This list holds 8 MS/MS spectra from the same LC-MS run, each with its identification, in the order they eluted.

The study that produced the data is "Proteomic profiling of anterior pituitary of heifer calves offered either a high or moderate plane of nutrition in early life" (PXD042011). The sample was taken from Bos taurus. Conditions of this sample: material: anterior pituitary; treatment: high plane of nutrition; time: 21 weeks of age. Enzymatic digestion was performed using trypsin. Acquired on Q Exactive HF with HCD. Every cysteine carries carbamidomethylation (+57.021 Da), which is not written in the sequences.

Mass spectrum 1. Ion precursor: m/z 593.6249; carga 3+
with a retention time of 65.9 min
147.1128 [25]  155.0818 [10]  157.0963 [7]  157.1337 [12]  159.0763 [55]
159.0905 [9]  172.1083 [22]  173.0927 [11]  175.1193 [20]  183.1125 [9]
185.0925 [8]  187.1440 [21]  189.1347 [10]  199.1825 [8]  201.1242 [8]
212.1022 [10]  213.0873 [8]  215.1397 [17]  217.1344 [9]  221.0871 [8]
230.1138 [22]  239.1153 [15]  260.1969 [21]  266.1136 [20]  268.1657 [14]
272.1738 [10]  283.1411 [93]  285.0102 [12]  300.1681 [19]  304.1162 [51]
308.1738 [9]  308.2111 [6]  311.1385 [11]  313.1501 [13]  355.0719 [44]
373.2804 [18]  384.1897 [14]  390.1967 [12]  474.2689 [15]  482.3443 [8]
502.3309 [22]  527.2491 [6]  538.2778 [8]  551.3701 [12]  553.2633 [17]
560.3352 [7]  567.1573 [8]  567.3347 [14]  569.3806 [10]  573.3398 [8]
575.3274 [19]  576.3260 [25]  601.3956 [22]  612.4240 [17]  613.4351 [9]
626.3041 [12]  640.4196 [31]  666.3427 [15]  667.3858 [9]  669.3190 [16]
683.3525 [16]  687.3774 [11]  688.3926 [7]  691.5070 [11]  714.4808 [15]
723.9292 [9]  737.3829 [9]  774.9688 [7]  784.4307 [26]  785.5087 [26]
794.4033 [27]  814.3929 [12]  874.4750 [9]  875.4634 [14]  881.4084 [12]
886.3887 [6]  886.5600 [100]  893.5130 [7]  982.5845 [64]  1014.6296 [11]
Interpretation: WLEEAEQVGALYNEK
Estimated probability: 0.90
Fragment annotation:
- y7, 794.4033
- y1, 147.1128
- b2, 300.1681
- y4, 553.2633
- y5, 666.3427
- y8-H2O, 875.4634
- y3, 390.1967
- a2, 272.1738
- y6, 737.3829
- imm. W, 159.0905
- b7, 886.3887

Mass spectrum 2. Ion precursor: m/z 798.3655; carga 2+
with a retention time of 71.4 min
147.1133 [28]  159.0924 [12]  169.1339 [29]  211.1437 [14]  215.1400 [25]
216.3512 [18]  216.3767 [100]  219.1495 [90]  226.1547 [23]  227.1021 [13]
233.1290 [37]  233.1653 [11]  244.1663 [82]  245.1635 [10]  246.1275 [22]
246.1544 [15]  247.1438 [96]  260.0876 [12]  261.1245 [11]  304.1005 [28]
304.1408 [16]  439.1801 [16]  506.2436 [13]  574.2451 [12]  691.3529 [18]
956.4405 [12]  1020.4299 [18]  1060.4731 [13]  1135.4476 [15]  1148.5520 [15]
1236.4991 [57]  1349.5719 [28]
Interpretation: VFITDDFHDMMPK
Estimated probability: 0.99
Fragment annotation:
- b2, 247.1438
- a2, 219.1495
- y2, 244.1663
- y10, 1236.4991
- y1, 147.1133
- y11, 1349.5719
- int IT, 215.1400
- y2-H2O, 226.1547
- y8, 1020.4299
- y9, 1135.4476
- y4, 506.2436

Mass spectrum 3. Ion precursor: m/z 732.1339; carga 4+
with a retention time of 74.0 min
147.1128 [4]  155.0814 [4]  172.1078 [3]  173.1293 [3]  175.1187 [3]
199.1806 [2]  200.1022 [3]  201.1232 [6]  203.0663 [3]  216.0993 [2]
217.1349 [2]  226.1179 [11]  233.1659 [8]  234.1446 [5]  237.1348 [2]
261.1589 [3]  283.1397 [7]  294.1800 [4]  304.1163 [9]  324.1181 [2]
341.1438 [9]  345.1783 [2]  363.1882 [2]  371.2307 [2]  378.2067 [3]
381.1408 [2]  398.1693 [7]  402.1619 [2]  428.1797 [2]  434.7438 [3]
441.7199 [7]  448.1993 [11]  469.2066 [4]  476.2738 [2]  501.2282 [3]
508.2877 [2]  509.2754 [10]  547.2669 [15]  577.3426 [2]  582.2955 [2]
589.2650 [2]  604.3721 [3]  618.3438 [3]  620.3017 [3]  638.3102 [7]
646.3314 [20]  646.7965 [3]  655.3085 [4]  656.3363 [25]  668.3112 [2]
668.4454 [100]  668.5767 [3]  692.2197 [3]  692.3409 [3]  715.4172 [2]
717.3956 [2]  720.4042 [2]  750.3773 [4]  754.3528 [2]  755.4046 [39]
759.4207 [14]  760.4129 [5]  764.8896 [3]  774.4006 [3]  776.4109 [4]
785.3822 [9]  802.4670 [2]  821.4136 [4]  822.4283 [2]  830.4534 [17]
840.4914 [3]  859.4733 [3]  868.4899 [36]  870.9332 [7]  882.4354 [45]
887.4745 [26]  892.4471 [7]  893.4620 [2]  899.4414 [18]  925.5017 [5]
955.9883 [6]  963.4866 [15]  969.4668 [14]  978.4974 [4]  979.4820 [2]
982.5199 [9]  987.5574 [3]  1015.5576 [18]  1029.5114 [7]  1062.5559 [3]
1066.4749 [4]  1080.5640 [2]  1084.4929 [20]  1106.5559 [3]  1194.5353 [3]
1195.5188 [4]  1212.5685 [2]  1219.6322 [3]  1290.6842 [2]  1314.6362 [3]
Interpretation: RLAAEDVIFIGPDTHAIQAMGDKIESK
Estimated probability: 0.99
Fragment annotation:
- b7, 755.4046
- b8, 868.4899
- b6, 656.3363
- b9, 1015.5576
- y17²⁺, 899.4414
- y16²⁺, 870.9332
- y19²⁺, 1029.5114
- y18²⁺, 955.9883
- y2, 234.1446
- y9, 978.4974
- y7, 776.4109
- y1, 147.1128
- b8²⁺, 434.7438
- y10, 1106.5559
- y5, 604.3721
- b7²⁺, 378.2067
- a8, 840.4914
- a9, 987.5574
- y14²⁺, 764.8896
- y11, 1219.6322
- y4, 476.2738
- y12, 1290.6842
- y3-H2O, 345.1783
- b9²⁺, 508.2877
- int KIE, 371.2307
- y3, 363.1882

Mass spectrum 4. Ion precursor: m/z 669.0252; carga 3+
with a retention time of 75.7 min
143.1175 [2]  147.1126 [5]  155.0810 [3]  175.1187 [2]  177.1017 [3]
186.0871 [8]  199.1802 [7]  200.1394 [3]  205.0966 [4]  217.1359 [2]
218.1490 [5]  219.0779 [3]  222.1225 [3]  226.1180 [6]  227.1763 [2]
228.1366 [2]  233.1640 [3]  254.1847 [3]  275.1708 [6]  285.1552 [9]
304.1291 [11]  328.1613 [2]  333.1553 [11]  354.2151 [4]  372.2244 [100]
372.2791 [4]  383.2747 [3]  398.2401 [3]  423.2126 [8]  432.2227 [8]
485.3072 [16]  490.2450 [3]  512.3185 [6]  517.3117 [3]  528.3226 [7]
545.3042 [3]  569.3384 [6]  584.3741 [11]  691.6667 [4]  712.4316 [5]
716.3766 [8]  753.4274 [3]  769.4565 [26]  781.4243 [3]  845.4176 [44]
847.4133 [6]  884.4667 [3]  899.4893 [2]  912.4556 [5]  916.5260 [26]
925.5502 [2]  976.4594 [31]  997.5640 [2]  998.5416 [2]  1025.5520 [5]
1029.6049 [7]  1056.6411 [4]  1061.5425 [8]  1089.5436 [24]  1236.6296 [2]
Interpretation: RLLEGM(+15.99)EMIFGQVIPGAK
Estimated probability: 0.99
Fragment annotation:
- y4, 372.2244
- b7, 845.4176
- b8, 976.4594
- y8, 769.4565
- y9, 916.5260
- b9, 1089.5436
- y5, 485.3072
- int FGQ, 333.1553
- y6, 584.3741
- int GQV, 285.1552
- int FGQV, 432.2227
- b7²⁺, 423.2126
- b6, 716.3766
- int GQ, 186.0871
- a9, 1061.5425
- int LL-CO, 199.1802
- y10, 1029.6049
- b4, 512.3185
- y3, 275.1708
- int PGA, 226.1180
- b5, 569.3384
- y2, 218.1490
- b8-CH4SO, 912.4556
- y1, 147.1126
- y7, 712.4316
- int FG, 205.0966
- y4-H2O, 354.2151
- int PG, 155.0810
- y2-H2O, 200.1394
- b7-CH4SO, 781.4243
- int GQVI, 398.2401
- b3, 383.2747
- int FG-CO, 177.1017
- y9-NH3, 899.4893
- int LL, 227.1763

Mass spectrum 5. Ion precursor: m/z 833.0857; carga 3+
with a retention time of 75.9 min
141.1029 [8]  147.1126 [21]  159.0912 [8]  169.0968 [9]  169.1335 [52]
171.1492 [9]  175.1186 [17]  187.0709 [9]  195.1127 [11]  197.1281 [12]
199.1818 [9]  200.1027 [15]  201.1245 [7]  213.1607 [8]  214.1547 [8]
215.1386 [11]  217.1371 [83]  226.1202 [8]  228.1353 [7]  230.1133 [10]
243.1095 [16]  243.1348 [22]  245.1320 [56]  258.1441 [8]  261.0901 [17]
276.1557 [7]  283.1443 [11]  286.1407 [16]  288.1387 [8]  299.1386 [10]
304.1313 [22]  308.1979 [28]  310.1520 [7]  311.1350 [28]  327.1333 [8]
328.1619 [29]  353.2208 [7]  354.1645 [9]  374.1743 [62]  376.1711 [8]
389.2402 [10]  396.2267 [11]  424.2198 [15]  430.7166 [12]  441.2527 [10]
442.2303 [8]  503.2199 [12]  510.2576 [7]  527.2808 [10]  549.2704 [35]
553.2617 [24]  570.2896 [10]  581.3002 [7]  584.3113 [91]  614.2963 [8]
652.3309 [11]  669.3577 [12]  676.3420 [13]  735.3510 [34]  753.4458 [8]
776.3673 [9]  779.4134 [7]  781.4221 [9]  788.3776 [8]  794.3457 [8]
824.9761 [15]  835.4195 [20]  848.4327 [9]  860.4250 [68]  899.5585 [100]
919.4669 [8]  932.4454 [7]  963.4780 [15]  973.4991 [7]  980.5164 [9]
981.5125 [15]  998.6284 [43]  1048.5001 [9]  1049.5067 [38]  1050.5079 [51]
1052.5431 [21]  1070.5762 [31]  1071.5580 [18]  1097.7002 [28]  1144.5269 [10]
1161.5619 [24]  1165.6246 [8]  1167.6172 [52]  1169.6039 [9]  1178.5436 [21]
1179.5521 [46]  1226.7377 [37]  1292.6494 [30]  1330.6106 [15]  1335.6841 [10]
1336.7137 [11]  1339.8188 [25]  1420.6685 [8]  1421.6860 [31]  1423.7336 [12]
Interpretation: EGVIEAGSFQGSPAPPLPSVMSPSR
Estimated probability: 0.90
Fragment annotation:
- y11²⁺, 584.3113
- y8, 860.4250
- y11, 1167.6172
- int PPL, 308.1979
- y10-H2O, 1052.5431
- y1, 175.1186
- b3, 286.1407
- b14, 1330.6106
- y6, 676.3420
- y8²⁺, 430.7166
- b12-H2O, 1144.5269
- b2, 187.0709
- a3, 258.1441
- b5-H2O, 510.2576
- y9, 973.4991
Looks chimeric with: LMELESQVWCLEK/2 at m/z 832.91, with y1 147.1126, b2 245.1320, y2 276.1557, b3 374.1743, y3 389.2402, y4 549.2704, y5 735.3510, y8 1049.5067, y9 1178.5436, y11 1420.6685

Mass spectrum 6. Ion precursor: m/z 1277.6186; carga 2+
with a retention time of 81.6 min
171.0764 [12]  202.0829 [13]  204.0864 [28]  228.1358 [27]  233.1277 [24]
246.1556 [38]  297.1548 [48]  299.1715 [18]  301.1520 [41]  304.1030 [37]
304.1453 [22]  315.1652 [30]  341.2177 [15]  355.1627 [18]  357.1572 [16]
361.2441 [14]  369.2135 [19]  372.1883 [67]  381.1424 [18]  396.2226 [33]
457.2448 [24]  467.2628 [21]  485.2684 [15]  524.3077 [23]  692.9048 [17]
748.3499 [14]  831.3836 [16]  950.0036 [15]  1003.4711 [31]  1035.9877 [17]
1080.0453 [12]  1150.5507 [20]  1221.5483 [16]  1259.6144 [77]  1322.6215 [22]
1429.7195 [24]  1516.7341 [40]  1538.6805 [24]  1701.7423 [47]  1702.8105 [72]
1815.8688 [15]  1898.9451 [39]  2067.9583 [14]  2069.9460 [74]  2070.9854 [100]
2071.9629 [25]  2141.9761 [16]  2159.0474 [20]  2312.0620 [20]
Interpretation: INSVAPGTIYSETAFSNYDYLTK
Estimated probability: 0.90
Fragment annotation:
- y18, 2069.9460
- int NSVA, 372.1883
- b3-H2O, 297.1548
- y14, 1701.7423
- int NSV, 301.1520
- b4-H2O, 396.2226
- y8, 1003.4711
- b3, 315.1652
- b2, 228.1358
- y13, 1538.6805
- y4, 524.3077
- y11, 1322.6215
- b5-H2O, 467.2628
- y9, 1150.5507
- int PGTI, 369.2135
- b5, 485.2684
- y3, 361.2441

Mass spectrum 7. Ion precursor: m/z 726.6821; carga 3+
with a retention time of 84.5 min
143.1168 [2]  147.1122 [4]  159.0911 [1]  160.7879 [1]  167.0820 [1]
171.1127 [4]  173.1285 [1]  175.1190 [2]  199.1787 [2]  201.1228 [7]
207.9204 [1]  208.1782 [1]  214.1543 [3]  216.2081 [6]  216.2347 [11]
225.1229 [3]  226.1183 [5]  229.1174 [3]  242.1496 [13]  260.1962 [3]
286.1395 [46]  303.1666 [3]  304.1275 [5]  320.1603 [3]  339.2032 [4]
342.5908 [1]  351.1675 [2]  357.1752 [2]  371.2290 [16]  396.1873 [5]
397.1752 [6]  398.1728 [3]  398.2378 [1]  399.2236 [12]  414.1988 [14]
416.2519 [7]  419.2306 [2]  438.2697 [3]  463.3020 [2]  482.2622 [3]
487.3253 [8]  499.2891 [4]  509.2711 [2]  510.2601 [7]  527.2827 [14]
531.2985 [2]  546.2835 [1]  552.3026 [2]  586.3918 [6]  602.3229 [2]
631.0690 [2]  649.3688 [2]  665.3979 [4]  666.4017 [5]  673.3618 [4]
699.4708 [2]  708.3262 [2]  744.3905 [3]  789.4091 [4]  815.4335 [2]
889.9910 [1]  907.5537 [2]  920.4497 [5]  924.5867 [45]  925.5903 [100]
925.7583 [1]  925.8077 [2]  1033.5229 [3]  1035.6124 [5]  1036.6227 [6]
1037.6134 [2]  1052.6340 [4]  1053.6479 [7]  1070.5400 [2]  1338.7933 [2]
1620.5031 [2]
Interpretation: (+42.01)-MFPTGFSSPNPSAAAAAQEVR
Estimated probability: 0.90
Fragment annotation:
- y8-H2O²⁺, 399.2236
- y19-H2O²⁺, 920.4497
- y6, 673.3618
- y7, 744.3905
- y5, 602.3229
- y4, 531.2985
- y11, 1070.5400
- y1, 175.1190
- y8, 815.4335
Looks chimeric with: IGDLQPQIVNLLK/2 at m/z 725.94, with y1 147.1122, b2 171.1127, y2 260.1962, b3 286.1395, y4 487.3253, b5 527.2827, y5 586.3918, y6 699.4708, y8 924.5867

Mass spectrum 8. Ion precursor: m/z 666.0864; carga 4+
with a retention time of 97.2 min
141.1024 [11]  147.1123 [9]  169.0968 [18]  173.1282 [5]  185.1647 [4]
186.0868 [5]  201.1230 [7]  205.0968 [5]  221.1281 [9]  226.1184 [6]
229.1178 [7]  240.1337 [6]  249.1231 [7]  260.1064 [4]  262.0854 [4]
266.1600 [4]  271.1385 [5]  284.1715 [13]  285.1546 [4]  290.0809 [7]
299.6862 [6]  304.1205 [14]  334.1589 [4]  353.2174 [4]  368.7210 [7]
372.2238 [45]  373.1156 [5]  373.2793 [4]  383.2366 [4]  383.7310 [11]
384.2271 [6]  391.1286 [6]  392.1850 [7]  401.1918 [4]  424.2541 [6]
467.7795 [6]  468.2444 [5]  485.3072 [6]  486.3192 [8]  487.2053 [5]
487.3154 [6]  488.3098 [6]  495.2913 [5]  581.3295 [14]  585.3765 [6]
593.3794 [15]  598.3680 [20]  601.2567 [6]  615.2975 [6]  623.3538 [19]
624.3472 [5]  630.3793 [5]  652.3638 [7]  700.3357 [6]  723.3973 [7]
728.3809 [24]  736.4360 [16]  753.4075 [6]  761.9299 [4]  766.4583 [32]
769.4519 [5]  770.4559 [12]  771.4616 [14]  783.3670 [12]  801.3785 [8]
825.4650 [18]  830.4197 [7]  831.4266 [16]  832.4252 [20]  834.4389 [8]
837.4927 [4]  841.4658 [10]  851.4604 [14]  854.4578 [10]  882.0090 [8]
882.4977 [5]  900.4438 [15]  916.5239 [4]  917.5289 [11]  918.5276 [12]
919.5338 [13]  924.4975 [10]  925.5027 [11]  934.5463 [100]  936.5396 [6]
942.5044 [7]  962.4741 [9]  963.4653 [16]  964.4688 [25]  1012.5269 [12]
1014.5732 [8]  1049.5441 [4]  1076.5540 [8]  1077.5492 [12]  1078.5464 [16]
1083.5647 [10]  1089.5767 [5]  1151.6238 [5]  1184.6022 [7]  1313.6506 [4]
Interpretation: KIEDELITFVCETASATCPLVHK
Estimated probability: 0.99
Fragment annotation:
- b6, 728.3809
- y5, 593.3794
- y2, 284.1715
- y9, 1012.5269
- y8, 925.5027
- y10, 1083.5647
- b7, 841.4658
- y7, 854.4578
- b8-H2O, 924.4975
- y1, 147.1123
- y11, 1184.6022
- b8, 942.5044
- y6, 753.4075
- b5, 615.2975
- b4-H2O, 468.2444
- b9, 1089.5767
- b3-H2O, 353.2174
- y2-H2O, 266.1600
- y12, 1313.6506
- y3, 383.2366
Looks chimeric with: LDPAALAAQLVPAPAPAAALR/3 at m/z 666.39, with b2 229.1178, b6 581.3295, y6 598.3680, b7 652.3638, y8 766.4583, y9 837.4927, b9 851.4604, y10 934.5463